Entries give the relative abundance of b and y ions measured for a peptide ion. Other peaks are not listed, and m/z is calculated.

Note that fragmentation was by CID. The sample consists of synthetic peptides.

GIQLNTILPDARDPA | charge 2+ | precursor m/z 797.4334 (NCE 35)
299.171	0.03 [b3]
302.135	0.02 [y3]
412.255	0.02 [b4]
458.236	0.05 [y4]
526.298	0.03 [b5]
529.273	0.08 [y5]
627.346	0.04 [b6]
644.300	0.03 [y6]
704.383	0.07 [b13²⁺]
712.381	0.09 [y13²⁺]
740.430	0.15 [b7]
741.353	1.00 [y7]
752.910	0.10 [b14²⁺]
768.923	0.03 [y14²⁺]
853.514	0.30 [b8]
854.437	0.60 [y8]
950.567	0.02 [b9]
967.521	0.11 [y9]
1068.568	0.07 [y10]
1136.631	0.04 [b11]
1182.611	0.07 [y11]
1292.732	0.05 [b12]
1295.695	0.03 [y12]
1407.759	0.09 [b13]

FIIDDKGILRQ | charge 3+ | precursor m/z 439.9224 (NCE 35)
261.160	0.13 [b2]
415.248	0.10 [y7²⁺]
416.262	0.02 [y3]
472.762	0.09 [y8²⁺]
489.271	0.02 [b4]
529.346	1.00 [y4]
586.367	0.06 [y5]

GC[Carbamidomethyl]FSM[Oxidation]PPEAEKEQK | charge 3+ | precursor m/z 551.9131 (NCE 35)
218.059	0.08 [b2]
275.171	0.01 [y2]
365.128	0.02 [b3]
479.746	0.02 [y8²⁺]
528.272	0.11 [y9²⁺]
599.195	0.03 [b5]
601.790	0.05 [y10²⁺]
645.306	0.30 [y11²⁺]
690.284	0.01 [b12²⁺]
718.840	1.00 [y12²⁺]

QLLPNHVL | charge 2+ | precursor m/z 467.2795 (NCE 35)
231.170	0.01 [y2]
242.150	0.11 [b2]
290.166	0.32 [y5²⁺]
346.708	0.10 [y6²⁺]
352.198	0.03 [b6²⁺]
355.234	0.16 [b3]
368.229	0.02 [y3]
401.732	0.23 [b7²⁺]
452.287	0.04 [b4]
482.272	0.03 [y4]
579.325	1.00 [y5]
692.409	0.18 [y6]
703.389	0.02 [b6]
802.457	0.01 [b7]

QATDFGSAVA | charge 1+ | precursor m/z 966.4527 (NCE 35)
551.282	0.04 [y6]
563.246	0.03 [b5]
620.267	0.02 [b6]
666.309	0.02 [y7]
707.299	0.05 [b7]
767.357	0.03 [y8]
778.337	0.30 [b8]
877.405	1.00 [b9]

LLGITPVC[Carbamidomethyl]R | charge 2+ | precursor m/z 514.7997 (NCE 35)
175.119	0.03 [y1]
227.175	0.23 [b2]
284.197	0.15 [b3]
316.663	0.02 [y5²⁺]
335.150	0.01 [y2]
397.281	0.30 [b4]
401.716	0.06 [y7²⁺]
458.258	0.11 [y8²⁺]
498.329	0.23 [b5]
531.271	0.46 [y4]
632.318	1.00 [y5]
694.450	0.01 [b7]
745.403	0.06 [y6]
802.424	0.94 [y7]
854.480	0.02 [b8]
915.508	0.02 [y8]

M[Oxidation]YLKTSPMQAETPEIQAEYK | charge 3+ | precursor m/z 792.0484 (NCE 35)
310.176	0.09 [y2]
311.106	0.05 [b2]
319.661	0.01 [y5²⁺]
327.170	0.01 [b5²⁺]
370.686	0.02 [b6²⁺]
376.203	0.02 [y6²⁺]
419.212	0.02 [b7²⁺]
424.190	0.06 [b3]
439.219	0.02 [y3]
440.724	0.02 [y7²⁺]
484.733	0.04 [b8²⁺]
489.251	0.23 [y8²⁺]
510.256	0.07 [y4]
539.774	0.19 [y9²⁺]
548.762	0.23 [b9²⁺]
552.285	0.02 [b4]
584.280	0.27 [b10²⁺]
604.296	0.05 [y10²⁺]
638.314	0.11 [y5]
639.814	0.11 [y11²⁺]
648.802	0.53 [b11²⁺]
653.333	0.06 [b5]
699.326	1.00 [b12²⁺]
703.844	0.14 [y12²⁺]
740.365	0.12 [b6]
747.852	0.15 [b13²⁺]
751.398	0.17 [y6]
769.364	0.15 [y13²⁺]
812.373	0.05 [b14²⁺]
817.890	0.05 [y14²⁺]
837.417	0.07 [b7]
861.406	0.02 [y15²⁺]
868.915	0.10 [b15²⁺]
880.441	0.06 [y7]
911.930	0.05 [y16²⁺]
932.945	0.10 [b16²⁺]
968.458	0.15 [b8]
975.977	0.05 [y17²⁺]
977.494	0.91 [y8]
1032.520	0.02 [y18²⁺]
1032.984	0.17 [b18²⁺]
1078.542	0.36 [y9]
1096.517	0.12 [b9]
1114.051	0.02 [y19²⁺]
1114.516	0.09 [b19²⁺]
1167.554	0.07 [b10]
1207.584	0.06 [y10]
1278.621	0.06 [y11]
1296.596	0.06 [b11]
1397.644	0.06 [b12]

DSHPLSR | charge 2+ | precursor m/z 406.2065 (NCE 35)
175.119	0.03 [y1]
236.648	0.02 [y4²⁺]
262.151	0.02 [y2]
305.177	0.54 [y5²⁺]
340.125	0.21 [b3]
348.693	0.24 [y6²⁺]
375.235	0.03 [y3]
472.288	1.00 [y4]
550.262	0.01 [b5]
609.347	0.03 [y5]

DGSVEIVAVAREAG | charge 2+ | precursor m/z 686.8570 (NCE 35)
276.119	0.02 [y3]
359.156	0.02 [b4]
432.220	0.19 [y4]
488.199	0.03 [b5]
503.257	0.22 [y5]
549.301	0.18 [b11²⁺]
557.317	0.02 [y11²⁺]
601.283	0.07 [b6]
602.326	0.13 [y6]
613.822	0.72 [b12²⁺]
629.344	0.02 [y13²⁺]
649.341	1.00 [b13²⁺]
673.363	0.09 [y7]
700.351	0.06 [b7]
771.388	0.10 [b8]
772.431	0.13 [y8]
870.457	0.19 [b9]
885.515	0.03 [y9]
941.494	0.17 [b10]
1014.558	0.05 [y10]
1097.595	0.13 [b11]
1113.626	0.01 [y11]
1226.638	0.08 [b12]

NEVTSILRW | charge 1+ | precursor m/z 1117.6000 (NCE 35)
343.161	0.05 [b3]
444.209	0.03 [b4]
474.282	0.02 [y3]
587.366	0.03 [y4]
644.325	0.03 [b6]
674.398	0.07 [y5]
757.409	0.03 [b7]
775.446	0.03 [y6]
874.515	0.88 [y7]
913.510	1.00 [b8]
1003.557	0.03 [y8]

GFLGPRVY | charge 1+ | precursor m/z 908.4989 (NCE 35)
318.181	0.02 [b3]
375.203	0.05 [b4]
437.251	0.02 [y3]
472.255	0.04 [b5]
534.303	0.14 [y4]
591.325	0.16 [y5]
628.357	1.00 [b6]
704.409	0.17 [y6]
727.425	0.74 [b7]
851.477	0.10 [y7]

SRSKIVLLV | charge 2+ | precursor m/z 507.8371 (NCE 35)
231.170	0.12 [y2]
244.140	0.02 [b2]
336.214	0.02 [b6²⁺]
342.755	0.07 [y6²⁺]
344.254	0.02 [y3]
386.271	0.06 [y7²⁺]
392.756	0.31 [b7²⁺]
443.323	0.02 [y4]
449.298	1.00 [b8²⁺]
459.267	0.08 [b4]
572.352	0.12 [b5]
671.420	0.23 [b6]
771.534	0.02 [y7]
784.504	0.29 [b7]
897.588	0.02 [b8]

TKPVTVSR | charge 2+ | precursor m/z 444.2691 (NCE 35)
213.639	0.01 [b4²⁺]
230.150	0.27 [b2]
231.637	0.03 [y4²⁺]
329.698	0.11 [y6²⁺]
393.745	0.01 [y7²⁺]
426.271	0.02 [b4]
462.267	0.02 [y4]
561.336	0.01 [y5]
658.388	1.00 [y6]